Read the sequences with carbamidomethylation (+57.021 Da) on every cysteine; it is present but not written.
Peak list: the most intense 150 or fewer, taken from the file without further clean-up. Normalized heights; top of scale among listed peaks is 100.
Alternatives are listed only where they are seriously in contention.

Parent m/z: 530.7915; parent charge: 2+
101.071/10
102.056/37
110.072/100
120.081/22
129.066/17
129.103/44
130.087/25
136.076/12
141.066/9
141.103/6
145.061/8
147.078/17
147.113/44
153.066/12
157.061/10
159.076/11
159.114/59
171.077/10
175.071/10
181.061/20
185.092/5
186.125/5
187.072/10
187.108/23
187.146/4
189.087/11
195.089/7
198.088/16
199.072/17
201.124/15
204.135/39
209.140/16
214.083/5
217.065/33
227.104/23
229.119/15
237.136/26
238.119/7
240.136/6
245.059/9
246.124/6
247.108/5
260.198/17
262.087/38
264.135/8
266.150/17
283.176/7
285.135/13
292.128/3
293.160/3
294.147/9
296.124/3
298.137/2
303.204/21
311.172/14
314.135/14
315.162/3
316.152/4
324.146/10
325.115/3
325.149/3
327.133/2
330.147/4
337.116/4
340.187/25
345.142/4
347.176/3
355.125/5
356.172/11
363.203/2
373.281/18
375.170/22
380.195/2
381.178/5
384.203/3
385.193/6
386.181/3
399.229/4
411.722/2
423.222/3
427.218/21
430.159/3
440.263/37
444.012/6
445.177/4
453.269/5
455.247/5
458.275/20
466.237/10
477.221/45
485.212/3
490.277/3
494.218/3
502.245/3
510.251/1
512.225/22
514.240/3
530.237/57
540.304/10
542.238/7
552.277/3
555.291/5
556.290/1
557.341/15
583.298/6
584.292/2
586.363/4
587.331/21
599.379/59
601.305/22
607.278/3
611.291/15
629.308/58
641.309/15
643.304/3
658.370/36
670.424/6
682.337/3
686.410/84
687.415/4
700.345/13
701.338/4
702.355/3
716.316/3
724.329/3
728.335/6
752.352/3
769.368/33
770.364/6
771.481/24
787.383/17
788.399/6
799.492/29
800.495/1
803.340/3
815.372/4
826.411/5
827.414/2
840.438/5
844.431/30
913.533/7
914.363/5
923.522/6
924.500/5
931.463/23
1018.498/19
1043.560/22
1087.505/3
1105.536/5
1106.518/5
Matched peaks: 147.113 [y1]; 260.198 [y2]; 373.281 [y3]; 599.379 [y5]; 686.410 [y6]; 799.492 [y7]; 913.533 [y8]; 262.087 [b2]; 375.170 [b3]; 129.103 [y1-18]; 130.087 [y1-17]; 198.088 [b2-64]; 245.059 [b2-17]; 311.172 [b3-64]; 445.177 [b4-17]; 347.176 [a3]; 102.056 [immonium E]; 687.415 [y6 M+1]; 800.495 [y7 M+1]
Candidate: M[Oxidation]NISPELLK, 99%
PTMs: oxidation on M1
Explained intensity: 23%
Protein: Aminopeptidase (HMPREF9195_01601, A0AA87NSB9)
Neutral mass: 1059.568 Da
Residues the ladder does not order: P5-E6

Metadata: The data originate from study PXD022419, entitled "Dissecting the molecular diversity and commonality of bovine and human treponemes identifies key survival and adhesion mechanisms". Digestion was done with trypsin. The peptides were measured on Q Exactive.